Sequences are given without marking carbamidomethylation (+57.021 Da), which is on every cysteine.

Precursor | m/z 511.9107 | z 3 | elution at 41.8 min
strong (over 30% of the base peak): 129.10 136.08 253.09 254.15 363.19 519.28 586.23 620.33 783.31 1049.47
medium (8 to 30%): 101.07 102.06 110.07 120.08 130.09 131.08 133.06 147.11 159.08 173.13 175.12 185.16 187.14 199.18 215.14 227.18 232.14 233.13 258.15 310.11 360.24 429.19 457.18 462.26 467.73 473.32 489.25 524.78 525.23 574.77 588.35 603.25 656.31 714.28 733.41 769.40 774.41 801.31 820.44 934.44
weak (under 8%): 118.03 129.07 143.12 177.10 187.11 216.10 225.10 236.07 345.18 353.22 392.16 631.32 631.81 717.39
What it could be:
- DHGFEQSLTGVSEK (high)
Modified residues: none; Elemental formula: C65H100N18O25; Monoisotopic mass: 1532.7107 Da; Precursor error: -0.3 ppm; Share of listed intensity explained: 59%; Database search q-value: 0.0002; Order not fixed by the main ion series: D1-H2, S12-E13
Peak annotations: 147.11 y1+, 363.19 y3+, 462.26 y4+, 519.28 y5+, 620.33 y6+, 733.41 y7+, 820.44 y8+, 253.09 b2+, 310.11 b3+, 457.18 b4+, 586.23 b5+, 714.28 b6+, 801.31 b7+, 129.10 y1-H2O+, 130.09 y1-NH3+, 258.15 y2-H2O+, 345.18 y3-H2O+, 783.31 b7-H2O+, 392.16 b7-H2O++, 225.10 a2+, 429.19 a4+, 131.08 internal TG-CO, 159.08 internal TG, 187.11 internal VS, 187.14 internal LT-CO, 215.14 internal LT, 216.10 internal QS, 101.07 imm Q, 102.06 imm E, 110.07 imm H, 120.08 imm F

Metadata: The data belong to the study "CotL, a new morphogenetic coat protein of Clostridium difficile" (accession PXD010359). Organism: Clostridioides difficile 630. The sample: strain: 630; material: spores; extract: total spore proteins, urea 8 M. For digestion, trypsin was used. These are HCD spectra acquired on Q Exactive HF.